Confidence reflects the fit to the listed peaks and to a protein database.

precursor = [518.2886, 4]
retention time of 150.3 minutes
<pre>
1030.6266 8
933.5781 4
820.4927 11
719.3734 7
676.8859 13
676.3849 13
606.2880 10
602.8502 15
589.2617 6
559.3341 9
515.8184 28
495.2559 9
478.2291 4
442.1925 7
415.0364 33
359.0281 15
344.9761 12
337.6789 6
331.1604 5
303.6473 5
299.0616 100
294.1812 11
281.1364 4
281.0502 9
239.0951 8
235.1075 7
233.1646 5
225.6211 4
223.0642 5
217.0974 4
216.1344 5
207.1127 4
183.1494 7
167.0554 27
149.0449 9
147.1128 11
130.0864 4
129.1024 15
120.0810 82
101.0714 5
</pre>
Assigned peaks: 147.1128 y1 | 294.1812 y2 | 820.4927 y7 | 933.5781 y8 | 1030.6266 y9 | 515.8184 y9^2+ | 559.3341 y10^2+ | 602.8502 y11^2+ | 676.3849 y12^2+ | 216.1344 b2 | 331.1604 b3 | 478.2291 b4 | 606.2880 b5 | 303.6473 b5^2+ | 719.3734 b6 | 129.1024 y1-H2O | 130.0864 y1-NH3 | 589.2617 b5-NH3 | 207.1127 FS-CO internal | 217.0974 FS-H2O internal | 235.1075 FS internal | 101.0714 imm(Q) | 120.0810 imm(F) | 676.8859 y12^2+ 13C
Best hit: SKDFQLFSSPLGKDLLFK (confidence 0.99)
Modifications: none; Calculated monoisotopic mass: 2069.1197 Da; Precursor mass error: +2.7 ppm; Backbone bonds with an ion: 12 of 17; Source protein: Serotransferrin (Tf, Q921I1); Position in protein: 298-315; Taxon: Mus musculus

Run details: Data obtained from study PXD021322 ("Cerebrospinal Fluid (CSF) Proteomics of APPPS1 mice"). This one is from Mus musculus. Sample details: material: cerebrospinal fluid; time: adult. Cleaved with trypsin. Measured on Q Exactive (HCD).